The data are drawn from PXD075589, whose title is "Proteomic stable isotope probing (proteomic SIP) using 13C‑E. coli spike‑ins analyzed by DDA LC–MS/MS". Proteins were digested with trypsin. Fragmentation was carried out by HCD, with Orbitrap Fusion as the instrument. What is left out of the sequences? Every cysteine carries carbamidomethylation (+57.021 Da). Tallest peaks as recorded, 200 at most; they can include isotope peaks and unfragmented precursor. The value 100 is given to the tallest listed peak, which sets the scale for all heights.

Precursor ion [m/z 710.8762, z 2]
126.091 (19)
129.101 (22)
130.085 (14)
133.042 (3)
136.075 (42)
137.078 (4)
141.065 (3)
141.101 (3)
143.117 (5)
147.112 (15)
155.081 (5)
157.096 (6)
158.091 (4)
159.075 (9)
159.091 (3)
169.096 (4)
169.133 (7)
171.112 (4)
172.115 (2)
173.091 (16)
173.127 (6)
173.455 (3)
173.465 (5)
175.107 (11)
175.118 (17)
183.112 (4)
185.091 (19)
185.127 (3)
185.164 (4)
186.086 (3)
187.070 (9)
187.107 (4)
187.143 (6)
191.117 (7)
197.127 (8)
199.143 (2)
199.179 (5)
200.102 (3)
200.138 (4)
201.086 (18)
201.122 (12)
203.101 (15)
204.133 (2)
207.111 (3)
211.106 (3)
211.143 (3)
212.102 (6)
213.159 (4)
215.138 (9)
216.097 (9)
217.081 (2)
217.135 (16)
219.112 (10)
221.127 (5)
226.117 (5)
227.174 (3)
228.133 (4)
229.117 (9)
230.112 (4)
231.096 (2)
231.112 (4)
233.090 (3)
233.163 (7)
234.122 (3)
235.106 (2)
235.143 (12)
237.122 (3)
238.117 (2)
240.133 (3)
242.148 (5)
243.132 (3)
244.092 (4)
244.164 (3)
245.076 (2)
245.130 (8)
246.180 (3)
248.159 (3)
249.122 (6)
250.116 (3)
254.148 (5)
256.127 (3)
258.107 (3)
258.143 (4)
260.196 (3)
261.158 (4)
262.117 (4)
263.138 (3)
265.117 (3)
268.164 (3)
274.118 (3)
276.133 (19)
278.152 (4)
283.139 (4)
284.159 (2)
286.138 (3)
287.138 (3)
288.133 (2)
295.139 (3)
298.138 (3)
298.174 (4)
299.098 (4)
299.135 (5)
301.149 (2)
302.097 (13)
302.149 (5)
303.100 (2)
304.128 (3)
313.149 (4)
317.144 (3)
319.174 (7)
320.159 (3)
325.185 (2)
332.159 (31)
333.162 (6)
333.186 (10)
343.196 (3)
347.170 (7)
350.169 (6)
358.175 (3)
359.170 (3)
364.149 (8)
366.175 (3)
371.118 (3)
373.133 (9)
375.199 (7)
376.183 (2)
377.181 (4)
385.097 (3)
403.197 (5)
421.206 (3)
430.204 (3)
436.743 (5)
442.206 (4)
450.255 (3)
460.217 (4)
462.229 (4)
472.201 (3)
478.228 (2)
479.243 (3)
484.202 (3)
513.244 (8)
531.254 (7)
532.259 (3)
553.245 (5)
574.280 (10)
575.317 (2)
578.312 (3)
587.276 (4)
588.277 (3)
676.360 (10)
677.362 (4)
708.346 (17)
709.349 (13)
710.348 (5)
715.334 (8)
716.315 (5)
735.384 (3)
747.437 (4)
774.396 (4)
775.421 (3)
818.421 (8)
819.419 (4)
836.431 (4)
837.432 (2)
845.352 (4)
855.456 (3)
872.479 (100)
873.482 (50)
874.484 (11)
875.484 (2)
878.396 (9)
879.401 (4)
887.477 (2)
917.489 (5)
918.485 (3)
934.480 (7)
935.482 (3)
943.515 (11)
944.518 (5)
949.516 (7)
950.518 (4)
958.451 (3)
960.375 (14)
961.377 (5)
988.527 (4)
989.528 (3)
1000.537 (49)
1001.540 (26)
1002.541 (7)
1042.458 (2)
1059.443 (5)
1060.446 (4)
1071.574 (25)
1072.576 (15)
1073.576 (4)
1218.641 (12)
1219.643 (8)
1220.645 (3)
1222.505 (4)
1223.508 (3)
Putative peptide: TTFAGAPVTLEGTR
Conf.: 0.99
Modified residues: none; Error: +1.4 ppm; Explained intensity: 40%; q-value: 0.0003; Order taken from the database: G12-T13
What each peak is:
175.118 → y(1)
333.186 → y(3)
462.229 → y(4)
575.317 → y(5)
676.360 → y(6)
775.421 → y(7)
872.479 → y(8)
436.743 → y(8)²⁺
943.515 → y(9)
1000.537 → y(10)
1071.574 → y(11)
1218.641 → y(12)
203.101 → b(2)
350.169 → b(3)
421.206 → b(4)
478.228 → b(5)
158.091 → y(1)-NH3
855.456 → y(8)-NH3
185.091 → b(2)-H2O
332.159 → b(3)-H2O
403.197 → b(4)-H2O
460.217 → b(5)-H2O
531.254 → b(6)-H2O
175.107 → a(2)
200.102 → int. AGA
226.117 → int. GAP
268.164 → int. APV
276.133 → int. FAG
298.174 → int. PVT
302.149 → int. TFA-H2O
320.159 → int. TFA
325.185 → int. GAPV
347.170 → int. FAGA
377.181 → int. TFAG
333.162 → b(3)-H2O isotope
532.259 → b(6)-H2O isotope
677.362 → y(6) isotope
873.482 → y(8) isotope
874.484 → y(8) 2nd isotope
875.484 → y(8) 3rd isotope
944.518 → y(9) isotope
1001.540 → y(10) isotope
1002.541 → y(10) 2nd isotope
1072.576 → y(11) isotope
1073.576 → y(11) 2nd isotope
1219.643 → y(12) isotope
1220.645 → y(12) 2nd isotope